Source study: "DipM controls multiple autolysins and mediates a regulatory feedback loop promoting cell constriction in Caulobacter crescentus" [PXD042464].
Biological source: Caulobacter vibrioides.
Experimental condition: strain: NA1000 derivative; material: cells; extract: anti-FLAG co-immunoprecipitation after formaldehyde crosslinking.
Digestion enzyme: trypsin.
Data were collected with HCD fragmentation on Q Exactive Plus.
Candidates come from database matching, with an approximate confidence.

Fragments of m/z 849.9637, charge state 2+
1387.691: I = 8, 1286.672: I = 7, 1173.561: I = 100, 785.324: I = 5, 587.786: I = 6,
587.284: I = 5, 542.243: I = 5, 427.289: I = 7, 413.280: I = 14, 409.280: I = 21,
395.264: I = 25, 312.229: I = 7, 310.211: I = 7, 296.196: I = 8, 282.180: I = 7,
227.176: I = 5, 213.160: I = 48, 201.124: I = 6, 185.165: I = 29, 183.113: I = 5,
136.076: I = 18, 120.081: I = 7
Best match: LVVTLPETVDQDLEK
Estimated confidence: 0.90
Formula: C75H127N17O27 | Backbone bonds with an ion: 4 of 14 | Protein: DnaJ-class molecular chaperone (CCNA_02860, A0A0H3CBN0)
Fragment assignments:
183.11	int VT-H2O
185.17	a2
201.12	int VT
213.16	b2
312.23	b3
395.26	b4-H2O
413.28	b4
542.24	int PETVD
587.28	y10 2+
587.79	y10 2+ iso1
1173.56	y10
1387.69	y12